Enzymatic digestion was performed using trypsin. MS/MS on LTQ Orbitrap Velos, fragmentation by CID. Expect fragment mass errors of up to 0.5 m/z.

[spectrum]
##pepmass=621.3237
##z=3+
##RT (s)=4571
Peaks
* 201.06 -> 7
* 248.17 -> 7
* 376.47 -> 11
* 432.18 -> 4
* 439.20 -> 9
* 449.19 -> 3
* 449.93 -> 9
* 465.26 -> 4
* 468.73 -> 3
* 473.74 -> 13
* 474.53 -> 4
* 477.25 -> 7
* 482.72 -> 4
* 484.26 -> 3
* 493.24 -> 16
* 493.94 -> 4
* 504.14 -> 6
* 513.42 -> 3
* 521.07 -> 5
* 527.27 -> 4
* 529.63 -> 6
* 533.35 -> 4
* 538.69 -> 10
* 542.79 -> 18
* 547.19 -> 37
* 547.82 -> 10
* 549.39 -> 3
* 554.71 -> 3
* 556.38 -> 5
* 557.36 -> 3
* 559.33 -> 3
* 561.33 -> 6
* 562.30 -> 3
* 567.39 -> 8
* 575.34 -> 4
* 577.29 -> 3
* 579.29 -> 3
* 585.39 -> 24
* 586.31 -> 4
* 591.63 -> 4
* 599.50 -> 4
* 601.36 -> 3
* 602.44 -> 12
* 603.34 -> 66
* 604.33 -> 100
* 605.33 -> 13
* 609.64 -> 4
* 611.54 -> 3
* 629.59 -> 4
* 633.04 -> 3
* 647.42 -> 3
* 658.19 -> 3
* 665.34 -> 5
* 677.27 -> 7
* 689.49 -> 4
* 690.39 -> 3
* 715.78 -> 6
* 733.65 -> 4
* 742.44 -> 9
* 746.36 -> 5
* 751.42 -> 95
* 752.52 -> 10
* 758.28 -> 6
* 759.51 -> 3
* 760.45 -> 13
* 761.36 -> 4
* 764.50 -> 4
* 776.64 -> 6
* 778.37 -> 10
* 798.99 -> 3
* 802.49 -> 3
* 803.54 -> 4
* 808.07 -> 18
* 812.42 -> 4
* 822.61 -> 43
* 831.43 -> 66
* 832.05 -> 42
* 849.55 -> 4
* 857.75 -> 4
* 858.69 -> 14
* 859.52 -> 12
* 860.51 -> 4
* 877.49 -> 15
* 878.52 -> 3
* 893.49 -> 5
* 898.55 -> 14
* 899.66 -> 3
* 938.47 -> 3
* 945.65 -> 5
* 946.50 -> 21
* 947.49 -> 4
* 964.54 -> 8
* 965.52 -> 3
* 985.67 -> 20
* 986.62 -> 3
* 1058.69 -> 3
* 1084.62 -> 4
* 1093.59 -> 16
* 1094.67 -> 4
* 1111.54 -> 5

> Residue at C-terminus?
The residue is lysine (K).

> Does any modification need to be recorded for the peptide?
The answer is no.

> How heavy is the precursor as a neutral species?
First m/z − 1.00728, then × 3: 1860.949 Da.

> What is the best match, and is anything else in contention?
SIFESTIVSFFGDALTK - 0.99

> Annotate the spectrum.
248.17 -> y2 +TK, 547.19 -> y5 +DAL, 604.33 -> y6 +G, 751.42 -> y7 +F, 376.47 -> y7^2+, 898.55 -> y8 +F, 449.93 -> y8^2+, 985.67 -> y9 +S, 493.24 -> y9^2+, 1084.62 -> y10 +V, 542.79 -> y10^2+, 831.43 -> y15^2+, 201.06 -> b2 +SI, 477.25 -> b4 +FE, 665.34 -> b6 +ST, 778.37 -> b7 +I, 877.49 -> b8 +V, 439.20 -> b8^2+, 964.54 -> b9 +S, 1111.54 -> b10 +F, 808.07 -> b15^2+, 858.69 -> b16^2+ +T, 822.61 -> y15-H2O^2+, 760.45 -> b7-H2O, 946.50 -> b9-H2O, 473.74 -> b9-H2O^2+, 1093.59 -> b10-H2O, 742.44 -> b14-H2O^2+, 605.33 -> y6 iso1, 752.52 -> y7 iso1, 761.36 -> b7-H2O iso1, 878.52 -> b8 iso1, 899.66 -> y8 iso1, 947.49 -> b9-H2O iso1, 965.52 -> b9 iso1, 986.62 -> y9 iso1, 1094.67 -> b10-H2O iso1

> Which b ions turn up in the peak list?
b2, b4, b6, b7, b8, b9, b10, b15 and b16.

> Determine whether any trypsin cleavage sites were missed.
No missed sites.